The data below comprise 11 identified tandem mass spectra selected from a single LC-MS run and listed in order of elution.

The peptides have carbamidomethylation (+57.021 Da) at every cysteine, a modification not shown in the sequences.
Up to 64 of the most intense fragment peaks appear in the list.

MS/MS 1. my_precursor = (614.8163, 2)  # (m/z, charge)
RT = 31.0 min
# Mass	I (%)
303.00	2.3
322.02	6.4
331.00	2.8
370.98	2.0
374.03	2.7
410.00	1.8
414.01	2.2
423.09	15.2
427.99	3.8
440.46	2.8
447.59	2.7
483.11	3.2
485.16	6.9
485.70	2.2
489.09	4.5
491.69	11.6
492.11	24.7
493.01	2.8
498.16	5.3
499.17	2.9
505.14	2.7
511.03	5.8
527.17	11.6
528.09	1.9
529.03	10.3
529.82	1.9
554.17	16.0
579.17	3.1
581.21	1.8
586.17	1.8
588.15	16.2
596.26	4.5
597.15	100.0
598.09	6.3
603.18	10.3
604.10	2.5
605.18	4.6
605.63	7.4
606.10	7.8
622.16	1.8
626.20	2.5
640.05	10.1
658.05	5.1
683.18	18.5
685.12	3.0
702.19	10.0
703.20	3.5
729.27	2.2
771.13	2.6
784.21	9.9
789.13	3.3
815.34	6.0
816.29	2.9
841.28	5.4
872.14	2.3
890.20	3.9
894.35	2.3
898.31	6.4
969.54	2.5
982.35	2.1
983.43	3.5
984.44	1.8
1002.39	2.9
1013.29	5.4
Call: GENLLVNGEQR, highly likely, 90%
Residues the ladder does not order: G1-L4, G8-E9, Q10-R11
Peak assignments:
303.00,y2
489.09,y4
603.18,y5
702.19,y6
815.34,y7
527.17,b5
626.20,b6
528.09,b5 isotope
604.10,y5 isotope
703.20,y6 isotope
816.29,y7 isotope

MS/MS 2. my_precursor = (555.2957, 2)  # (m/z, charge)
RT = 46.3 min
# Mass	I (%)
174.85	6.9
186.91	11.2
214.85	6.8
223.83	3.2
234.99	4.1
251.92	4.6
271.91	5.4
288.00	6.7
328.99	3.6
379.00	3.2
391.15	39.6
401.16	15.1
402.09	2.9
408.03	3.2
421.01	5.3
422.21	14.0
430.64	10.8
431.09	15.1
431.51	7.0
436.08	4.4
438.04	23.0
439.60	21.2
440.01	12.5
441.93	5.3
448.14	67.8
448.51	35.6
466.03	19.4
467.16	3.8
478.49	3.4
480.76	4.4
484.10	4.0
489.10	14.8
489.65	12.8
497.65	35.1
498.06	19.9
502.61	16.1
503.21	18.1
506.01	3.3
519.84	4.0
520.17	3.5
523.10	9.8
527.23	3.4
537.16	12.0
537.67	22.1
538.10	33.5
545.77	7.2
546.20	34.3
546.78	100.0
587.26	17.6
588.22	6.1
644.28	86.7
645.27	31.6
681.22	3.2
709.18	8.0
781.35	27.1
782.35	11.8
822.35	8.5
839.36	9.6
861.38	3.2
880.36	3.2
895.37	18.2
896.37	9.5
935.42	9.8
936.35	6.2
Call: DVNHGWLLR, almost certain, 99%
Residues the ladder does not order: none
Peak assignments:
288.00,y2
401.16,y3
587.26,y4
644.28,y5
781.35,y6
391.15,y6++
895.37,y7
448.51,y7++
497.65,y8++
328.99,b3
466.03,b4
523.10,b5
709.18,b6
822.35,b7
935.42,b8
506.01,b5-NH3
186.91,a2
681.22,a6
546.20,parent-H2O++
402.09,y3 isotope
467.16,b4 isotope
588.22,y4 isotope
645.27,y5 isotope
782.35,y6 isotope
896.37,y7 isotope
936.35,b8 isotope

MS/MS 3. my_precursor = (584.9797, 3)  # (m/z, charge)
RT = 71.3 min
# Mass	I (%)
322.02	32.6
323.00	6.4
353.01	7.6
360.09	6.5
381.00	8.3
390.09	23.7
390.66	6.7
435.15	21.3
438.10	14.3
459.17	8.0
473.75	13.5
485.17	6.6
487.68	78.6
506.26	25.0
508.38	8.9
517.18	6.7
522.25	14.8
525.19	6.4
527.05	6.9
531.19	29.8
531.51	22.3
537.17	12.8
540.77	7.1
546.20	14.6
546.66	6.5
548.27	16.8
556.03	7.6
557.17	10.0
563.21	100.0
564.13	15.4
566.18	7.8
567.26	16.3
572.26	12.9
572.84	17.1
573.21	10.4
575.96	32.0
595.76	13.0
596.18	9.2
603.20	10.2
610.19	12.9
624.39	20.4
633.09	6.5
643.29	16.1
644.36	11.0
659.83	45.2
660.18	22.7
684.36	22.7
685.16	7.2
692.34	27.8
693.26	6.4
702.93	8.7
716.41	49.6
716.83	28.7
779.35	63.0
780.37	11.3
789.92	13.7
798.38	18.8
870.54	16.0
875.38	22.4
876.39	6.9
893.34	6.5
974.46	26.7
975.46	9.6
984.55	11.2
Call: VLHVVPDDVSEGALFR, almost certain, 99%
Residues the ladder does not order: V1-V5, P6-D8
Peak assignments:
322.02,y2
435.15,y3
506.26,y4
563.21,y5
692.34,y6
779.35,y7
390.09,y7++
603.20,y11++
548.27,b5
875.38,b8
438.10,b8++
974.46,b9
487.68,b9++
531.19,b10++
595.76,b11++
624.39,b12++
659.83,b13++
716.41,b14++
789.92,b15++
522.25,b10-H2O++
564.13,y5 isotope
780.37,y7 isotope
876.39,b8 isotope
975.46,b9 isotope

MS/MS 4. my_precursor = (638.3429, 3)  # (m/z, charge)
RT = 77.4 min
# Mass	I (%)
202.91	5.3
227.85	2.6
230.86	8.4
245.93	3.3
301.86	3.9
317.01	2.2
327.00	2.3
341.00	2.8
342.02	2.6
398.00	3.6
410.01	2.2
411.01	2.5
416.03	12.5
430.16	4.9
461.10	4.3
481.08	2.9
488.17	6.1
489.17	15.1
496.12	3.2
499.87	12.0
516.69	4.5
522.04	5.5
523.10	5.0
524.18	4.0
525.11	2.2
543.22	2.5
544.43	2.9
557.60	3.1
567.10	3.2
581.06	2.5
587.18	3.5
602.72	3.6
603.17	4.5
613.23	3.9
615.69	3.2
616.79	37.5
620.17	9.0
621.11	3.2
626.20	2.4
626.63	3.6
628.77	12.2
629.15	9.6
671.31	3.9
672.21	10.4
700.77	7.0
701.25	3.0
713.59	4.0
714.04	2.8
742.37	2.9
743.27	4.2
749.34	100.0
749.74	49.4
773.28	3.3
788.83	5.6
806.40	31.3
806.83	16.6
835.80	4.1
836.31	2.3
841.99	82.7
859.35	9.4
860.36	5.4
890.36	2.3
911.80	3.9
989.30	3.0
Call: TEANPGGLPIEVFDGLRK, highly likely, 90%
Residues the ladder does not order: T1-E2, G7-L8, P9-K18
Peak assignments:
587.18,y10++
672.21,y12++
700.77,y13++
499.87,y14+++
806.40,y15++
841.99,y16++
230.86,b2
301.86,b3
202.91,a2
416.03,y3 or b4
749.34,b15++ or y14++

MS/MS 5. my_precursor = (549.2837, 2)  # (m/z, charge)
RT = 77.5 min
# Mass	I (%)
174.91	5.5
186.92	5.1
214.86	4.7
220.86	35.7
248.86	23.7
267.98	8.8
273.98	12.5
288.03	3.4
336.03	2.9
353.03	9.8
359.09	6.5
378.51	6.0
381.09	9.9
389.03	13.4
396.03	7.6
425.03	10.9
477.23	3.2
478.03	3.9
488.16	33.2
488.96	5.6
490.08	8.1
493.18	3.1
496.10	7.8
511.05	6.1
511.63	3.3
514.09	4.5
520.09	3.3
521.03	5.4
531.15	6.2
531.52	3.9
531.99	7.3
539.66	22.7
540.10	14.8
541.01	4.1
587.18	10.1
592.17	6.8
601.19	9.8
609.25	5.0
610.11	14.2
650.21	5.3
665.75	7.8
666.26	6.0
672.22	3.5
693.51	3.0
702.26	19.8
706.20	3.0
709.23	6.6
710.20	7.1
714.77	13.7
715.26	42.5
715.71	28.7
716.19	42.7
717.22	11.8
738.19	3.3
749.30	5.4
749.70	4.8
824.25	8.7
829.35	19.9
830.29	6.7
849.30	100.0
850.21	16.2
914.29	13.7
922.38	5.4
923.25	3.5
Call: TFFDVVDVR, almost certain, 99%
Residues the ladder does not order: T1-F2
Peak assignments:
174.91,y1
273.98,y2
389.03,y3
488.16,y4
587.18,y5
702.26,y6
849.30,y7
425.03,y7++
248.86,b2
396.03,b3
511.05,b4
610.11,b5
709.23,b6
824.25,b7
592.17,b5-H2O
220.86,a2
540.10,parent-H2O++
488.96,y4 isotope
850.21,y7 isotope

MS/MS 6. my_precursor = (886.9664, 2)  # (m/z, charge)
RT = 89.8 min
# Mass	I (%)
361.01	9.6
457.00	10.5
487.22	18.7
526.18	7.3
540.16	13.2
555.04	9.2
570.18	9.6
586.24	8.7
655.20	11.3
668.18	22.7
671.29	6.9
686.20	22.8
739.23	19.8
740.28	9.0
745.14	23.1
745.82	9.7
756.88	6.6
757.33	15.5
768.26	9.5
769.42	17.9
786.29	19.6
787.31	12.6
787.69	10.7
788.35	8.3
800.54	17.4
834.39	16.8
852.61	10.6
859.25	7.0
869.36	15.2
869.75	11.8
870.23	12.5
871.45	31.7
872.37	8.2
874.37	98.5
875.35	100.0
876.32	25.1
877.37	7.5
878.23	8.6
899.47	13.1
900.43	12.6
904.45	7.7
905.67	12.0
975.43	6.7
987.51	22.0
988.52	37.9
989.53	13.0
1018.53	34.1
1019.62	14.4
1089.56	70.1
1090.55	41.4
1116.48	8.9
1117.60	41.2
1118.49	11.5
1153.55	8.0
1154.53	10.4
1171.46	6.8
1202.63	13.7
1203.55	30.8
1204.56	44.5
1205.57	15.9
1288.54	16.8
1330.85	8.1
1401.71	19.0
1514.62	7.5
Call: IDLDISELPDTTVSVR, highly likely, 90%
Residues the ladder does not order: I1-D4, P9-V13, S14-R16
Peak assignments:
361.01,y3
874.37,y8
987.51,y9
1116.48,y10
1203.55,y11
457.00,b4
570.18,b5
786.29,b7
899.47,b8
768.26,b7-H2O
878.23,parent-H2O++
787.31,b7 isotope

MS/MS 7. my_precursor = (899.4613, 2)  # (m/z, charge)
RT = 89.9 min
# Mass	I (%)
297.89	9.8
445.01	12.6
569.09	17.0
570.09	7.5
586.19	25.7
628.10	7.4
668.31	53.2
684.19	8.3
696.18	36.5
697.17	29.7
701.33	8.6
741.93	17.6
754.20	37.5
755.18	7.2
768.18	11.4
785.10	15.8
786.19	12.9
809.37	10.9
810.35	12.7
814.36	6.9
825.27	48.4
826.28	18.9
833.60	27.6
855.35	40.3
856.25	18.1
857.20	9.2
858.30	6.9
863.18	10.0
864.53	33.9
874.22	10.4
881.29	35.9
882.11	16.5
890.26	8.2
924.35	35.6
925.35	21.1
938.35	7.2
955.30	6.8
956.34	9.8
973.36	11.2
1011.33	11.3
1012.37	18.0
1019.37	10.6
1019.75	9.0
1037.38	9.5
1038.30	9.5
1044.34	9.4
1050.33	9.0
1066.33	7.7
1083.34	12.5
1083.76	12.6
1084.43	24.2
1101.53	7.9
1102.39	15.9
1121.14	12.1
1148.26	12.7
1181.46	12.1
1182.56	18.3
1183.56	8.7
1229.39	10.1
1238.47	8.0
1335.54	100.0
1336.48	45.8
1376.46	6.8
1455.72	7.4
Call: VESFPSNLVAGQFGFAK, almost certain, 99%
Residues the ladder does not order: V1-S3, S6-N7, G14-K17
Peak assignments:
569.09,y5
697.17,y6
754.20,y7
825.27,y8
924.35,y9
1037.38,y10
1238.47,y12
1335.54,y13
668.31,y13++
741.93,y14++
874.22,b8
973.36,b9
1044.34,b10
1101.53,b11
1229.39,b12
1376.46,b13
297.89,b3-H2O
445.01,b4-H2O
955.30,b9-H2O
956.34,b9-NH3
1083.34,b11-H2O
1084.43,b11-NH3
890.26,parent-H2O++
570.09,y5 isotope
755.18,y7 isotope
826.28,y8 isotope
925.35,y9 isotope
1336.48,y13 isotope

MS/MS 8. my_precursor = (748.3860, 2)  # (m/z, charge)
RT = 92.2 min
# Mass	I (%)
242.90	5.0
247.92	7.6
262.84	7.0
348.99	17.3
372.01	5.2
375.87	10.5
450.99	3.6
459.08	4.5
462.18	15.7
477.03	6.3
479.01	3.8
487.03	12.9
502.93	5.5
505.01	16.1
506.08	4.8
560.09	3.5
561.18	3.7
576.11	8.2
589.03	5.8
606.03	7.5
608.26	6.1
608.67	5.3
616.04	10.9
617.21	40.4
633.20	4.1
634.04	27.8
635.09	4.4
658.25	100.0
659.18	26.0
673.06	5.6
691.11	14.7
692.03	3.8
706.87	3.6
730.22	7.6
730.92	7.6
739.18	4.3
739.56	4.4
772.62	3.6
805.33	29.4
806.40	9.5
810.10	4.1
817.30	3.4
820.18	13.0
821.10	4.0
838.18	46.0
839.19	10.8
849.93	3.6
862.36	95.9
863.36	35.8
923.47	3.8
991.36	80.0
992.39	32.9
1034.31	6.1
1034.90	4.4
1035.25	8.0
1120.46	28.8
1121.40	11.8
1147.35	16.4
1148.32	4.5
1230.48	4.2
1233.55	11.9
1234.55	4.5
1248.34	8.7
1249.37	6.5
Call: FDLEEGFPVLTTK, almost certain, 99%
Residues the ladder does not order: F1-D2, T12-K13
Peak assignments:
247.92,y2
348.99,y3
462.18,y4
561.18,y5
658.25,y6
805.33,y7
862.36,y8
991.36,y9
1120.46,y10
1233.55,y11
617.21,y11++
262.84,b2
375.87,b3
505.01,b4
634.04,b5
691.11,b6
838.18,b7
1034.31,b9
1147.35,b10
1248.34,b11
487.03,b4-H2O
616.04,b5-H2O
673.06,b6-H2O
820.18,b7-H2O
1230.48,b11-H2O
477.03,a4
606.03,a5
739.18,parent-H2O++
506.08,b4 isotope
635.09,b5 isotope
659.18,y6 isotope
692.03,b6 isotope
806.40,y7 isotope
821.10,b7-H2O isotope
839.19,b7 isotope
863.36,y8 isotope
992.39,y9 isotope
1121.40,y10 isotope
1148.32,b10 isotope
1234.55,y11 isotope
1249.37,b11 isotope

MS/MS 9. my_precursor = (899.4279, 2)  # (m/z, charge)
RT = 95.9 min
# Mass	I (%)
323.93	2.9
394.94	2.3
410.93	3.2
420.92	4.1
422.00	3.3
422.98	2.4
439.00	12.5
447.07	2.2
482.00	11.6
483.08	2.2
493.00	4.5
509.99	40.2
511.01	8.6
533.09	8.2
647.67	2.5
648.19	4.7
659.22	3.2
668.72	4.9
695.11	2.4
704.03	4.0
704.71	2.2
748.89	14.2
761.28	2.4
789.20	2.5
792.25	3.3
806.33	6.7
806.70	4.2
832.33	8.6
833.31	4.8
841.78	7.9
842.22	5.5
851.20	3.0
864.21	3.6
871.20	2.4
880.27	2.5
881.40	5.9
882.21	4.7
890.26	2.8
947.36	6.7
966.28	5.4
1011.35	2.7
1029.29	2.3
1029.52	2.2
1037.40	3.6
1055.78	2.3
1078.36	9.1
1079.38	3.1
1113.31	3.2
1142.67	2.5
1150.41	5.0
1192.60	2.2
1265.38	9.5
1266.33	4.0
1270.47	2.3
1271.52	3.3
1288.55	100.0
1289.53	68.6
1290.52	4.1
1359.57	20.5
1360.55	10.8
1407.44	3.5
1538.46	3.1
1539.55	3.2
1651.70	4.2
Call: DADHAPLMDAIDAAMLK, almost certain, 99%
Residues the ladder does not order: P6-L7
Peak assignments:
533.09,y5
648.19,y6
761.28,y7
832.33,y8
947.36,y9
1078.36,y10
1288.55,y12
1359.57,y13
748.89,y14++
806.33,y15++
841.78,y16++
439.00,b4
509.99,b5
851.20,b8
966.28,b9
1037.40,b10
1150.41,b11
1265.38,b12
1407.44,b14
1538.46,b15
1651.70,b16
1270.47,y12-H2O
1271.52,y12-NH3
420.92,b4-H2O
493.00,b5-NH3
410.93,a4
482.00,a5
890.26,parent-H2O++
511.01,b5 isotope
1079.38,y10 isotope
1266.33,b12 isotope
1289.53,y12 isotope
1360.55,y13 isotope
1539.55,b15 isotope

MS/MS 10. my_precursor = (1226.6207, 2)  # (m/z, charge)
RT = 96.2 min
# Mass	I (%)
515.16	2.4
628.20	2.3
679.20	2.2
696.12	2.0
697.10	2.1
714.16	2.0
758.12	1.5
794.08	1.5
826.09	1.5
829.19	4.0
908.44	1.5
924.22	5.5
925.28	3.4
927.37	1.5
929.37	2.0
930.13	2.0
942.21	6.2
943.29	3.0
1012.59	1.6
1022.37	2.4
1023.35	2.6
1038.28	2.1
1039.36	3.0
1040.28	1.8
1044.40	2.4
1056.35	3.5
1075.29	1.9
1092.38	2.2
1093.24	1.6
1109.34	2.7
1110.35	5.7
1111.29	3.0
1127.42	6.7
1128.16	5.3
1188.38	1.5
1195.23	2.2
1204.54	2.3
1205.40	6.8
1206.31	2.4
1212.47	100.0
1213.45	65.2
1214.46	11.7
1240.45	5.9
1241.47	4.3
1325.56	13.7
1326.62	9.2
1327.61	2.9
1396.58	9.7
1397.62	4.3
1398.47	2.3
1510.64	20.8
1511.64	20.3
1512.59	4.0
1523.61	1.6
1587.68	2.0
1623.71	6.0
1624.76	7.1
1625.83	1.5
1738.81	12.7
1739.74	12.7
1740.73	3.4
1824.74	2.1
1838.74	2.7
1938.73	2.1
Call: AGAANETVDINAIPADAMVLDVGPK, highly likely, 90%
Residues the ladder does not order: A1-E6, T7-V8, P14-A15, A17-V19, D21-K25
Peak assignments:
515.16,y5
628.20,y6
929.37,y9
1044.40,y10
1212.47,y12
1325.56,y13
1396.58,y14
1510.64,y15
1623.71,y16
1738.81,y17
1938.73,y19
714.16,b8
829.19,b9
942.21,b10
1056.35,b11
1127.42,b12
1240.45,b13
1523.61,b16
1824.74,b19
697.10,b8-NH3
924.22,b10-H2O
1038.28,b11-H2O
1039.36,b11-NH3
1109.34,b12-H2O
1110.35,b12-NH3
943.29,b10 isotope
1040.28,b11-NH3 isotope
1111.29,b12-NH3 isotope
1213.45,y12 isotope
1241.47,b13 isotope
1326.62,y13 isotope
1397.62,y14 isotope
1511.64,y15 isotope
1624.76,y16 isotope
1739.74,y17 isotope

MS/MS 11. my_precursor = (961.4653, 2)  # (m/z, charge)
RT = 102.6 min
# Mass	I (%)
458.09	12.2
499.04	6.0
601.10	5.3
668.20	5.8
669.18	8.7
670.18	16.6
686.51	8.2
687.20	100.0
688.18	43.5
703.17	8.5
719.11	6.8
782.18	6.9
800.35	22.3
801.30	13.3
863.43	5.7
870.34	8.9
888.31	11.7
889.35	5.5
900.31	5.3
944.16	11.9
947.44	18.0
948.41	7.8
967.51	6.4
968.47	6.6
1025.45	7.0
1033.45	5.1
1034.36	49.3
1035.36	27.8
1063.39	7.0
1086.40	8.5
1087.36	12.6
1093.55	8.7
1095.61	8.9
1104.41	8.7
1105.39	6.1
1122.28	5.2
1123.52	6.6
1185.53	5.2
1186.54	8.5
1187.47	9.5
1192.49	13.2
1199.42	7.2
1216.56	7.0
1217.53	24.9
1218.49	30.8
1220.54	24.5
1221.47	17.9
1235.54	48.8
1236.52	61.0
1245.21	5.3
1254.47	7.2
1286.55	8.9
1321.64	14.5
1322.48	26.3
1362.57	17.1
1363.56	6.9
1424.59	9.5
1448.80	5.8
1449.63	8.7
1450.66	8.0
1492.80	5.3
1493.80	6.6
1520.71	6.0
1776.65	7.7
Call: GMLEAVTWSFIPEDQAK, highly likely, 90%
Residues the ladder does not order: G1-V6, P12-K17
Peak assignments:
687.20,y6
800.35,y7
947.44,y8
1034.36,y9
1220.54,y10
1321.64,y11
601.10,b6
888.31,b8
1235.54,b11
669.18,y6-H2O
670.18,y6-NH3
870.34,b8-H2O
1104.41,b10-H2O
1217.53,b11-H2O
688.18,y6 isotope
801.30,y7 isotope
889.35,b8 isotope
948.41,y8 isotope
1035.36,y9 isotope
1105.39,b10-H2O isotope
1221.47,y10 isotope

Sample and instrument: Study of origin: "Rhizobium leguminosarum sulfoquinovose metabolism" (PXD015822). Source species: Rhizobium cf. leguminosarum. The sample: material: whole cell lysate; treatment: sulfoquinovose. The proteins underwent trypsin digestion. Which instrument and fragmentation? LTQ Orbitrap Elite and CID. Fragment m/z values are accurate only to about 0.5.